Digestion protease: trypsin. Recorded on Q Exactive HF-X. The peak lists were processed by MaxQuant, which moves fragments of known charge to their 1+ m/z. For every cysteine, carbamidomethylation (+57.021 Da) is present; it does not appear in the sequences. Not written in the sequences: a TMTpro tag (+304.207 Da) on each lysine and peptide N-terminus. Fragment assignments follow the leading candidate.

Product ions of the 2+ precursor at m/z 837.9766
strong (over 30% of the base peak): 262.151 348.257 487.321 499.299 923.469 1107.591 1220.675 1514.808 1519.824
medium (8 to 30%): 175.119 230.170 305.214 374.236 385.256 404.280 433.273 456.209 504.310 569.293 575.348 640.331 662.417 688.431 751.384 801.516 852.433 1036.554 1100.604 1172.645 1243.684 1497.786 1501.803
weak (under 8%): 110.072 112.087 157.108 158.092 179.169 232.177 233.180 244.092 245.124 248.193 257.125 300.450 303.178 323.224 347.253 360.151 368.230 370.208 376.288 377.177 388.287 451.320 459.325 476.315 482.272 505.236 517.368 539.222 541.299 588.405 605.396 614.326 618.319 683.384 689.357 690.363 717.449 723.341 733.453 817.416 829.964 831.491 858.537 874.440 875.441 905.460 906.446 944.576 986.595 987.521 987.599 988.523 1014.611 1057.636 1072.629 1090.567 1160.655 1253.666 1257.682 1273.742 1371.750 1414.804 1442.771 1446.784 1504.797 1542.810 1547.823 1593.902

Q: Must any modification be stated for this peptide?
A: No, none to report.

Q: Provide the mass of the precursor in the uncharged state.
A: Result 1673.939 Da; calc: (m/z − 1.00728) × 2.

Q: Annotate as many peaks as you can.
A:
mz,ion
175.119,y1+
262.151,y2+
377.177,y3+
505.236,y4+
618.319,y5+
689.357,y6+
817.416,y7+
874.440,y8+
987.521,y9+
1100.604,y10+
433.273,b1+
504.310,b2+
575.348,b3+
688.431,b4+
801.516,b5+
858.537,b6+
986.595,b7+
1057.636,b8+
157.108,y1-H2O+
158.092,y1-NH3+
245.124,y2-NH3+
360.151,y3-NH3+
476.315,a2+
112.087,R-NH3 immonium
305.214,intact tag
987.599,b7+ iso1

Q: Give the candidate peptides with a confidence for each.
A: QAALLGQALQDSR
ID confidence: almost certain
Close rivals: none in contention

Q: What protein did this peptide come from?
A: Thioredoxin reductase 1, cytoplasmic (TXNRD1, Q16881), residues 222 to 234.

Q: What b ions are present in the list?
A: b1, b2, b3, b4, b5, b6, b7 and b8.